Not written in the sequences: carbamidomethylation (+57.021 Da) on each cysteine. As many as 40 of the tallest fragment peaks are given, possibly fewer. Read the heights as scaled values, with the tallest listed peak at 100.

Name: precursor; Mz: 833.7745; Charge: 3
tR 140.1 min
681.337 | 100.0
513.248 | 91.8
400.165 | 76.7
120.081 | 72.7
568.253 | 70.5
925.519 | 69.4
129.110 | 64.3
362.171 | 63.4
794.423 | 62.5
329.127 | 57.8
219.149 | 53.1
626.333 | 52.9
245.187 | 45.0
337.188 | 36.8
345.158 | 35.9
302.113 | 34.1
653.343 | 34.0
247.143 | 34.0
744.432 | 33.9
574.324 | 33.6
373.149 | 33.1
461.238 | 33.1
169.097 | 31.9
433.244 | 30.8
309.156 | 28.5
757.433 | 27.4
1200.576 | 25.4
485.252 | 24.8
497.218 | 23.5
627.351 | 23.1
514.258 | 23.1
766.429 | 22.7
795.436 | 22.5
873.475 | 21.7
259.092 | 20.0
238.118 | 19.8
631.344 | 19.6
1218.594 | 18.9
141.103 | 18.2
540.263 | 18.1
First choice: FVDVLGLEEESLGSVPAPACALLL 0.90
Modifications: only the fixed ones; Chemical formula: C113H183N25O36S; Calculated mass: 2498.2978 Da; Mass error: +1.5 ppm; Backbone bonds with an ion: 11 of 23; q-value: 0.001; Organism: Homo sapiens; Measured neutral mass: 2498.302 Da
Identified fragments: 120.081 imm(F); 219.149 a2; 245.187 y2; 247.143 b2; 329.127 internal PAC; 337.188 internal PAPA; 345.158 internal CAL; 362.171 b3; 400.165 internal APAC; 433.244 a4; 461.238 b4; 497.218 internal PAPAC; 513.248 internal PACAL; 568.253 internal PAPACA; 574.324 b5; 626.333 internal PACALL; 631.344 b6; 744.432 b7; 757.433 y7; 873.475 b8; 925.519 y9; 1200.576 b11-H2O; 1218.594 b11

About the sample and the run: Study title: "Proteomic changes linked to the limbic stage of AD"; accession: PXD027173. The origin of the sample is Homo sapiens. Experimental condition: material: brain tissue, entorhinal cortex; clinical group: Alzheimer's disease (Braak stage III-IV); extract: NAS-d3 chemical acetylation, unenriched peptides (global proteome and acetylome). Digest: trypsin. The instrument was Q Exactive HF, and the fragmentation method was HCD.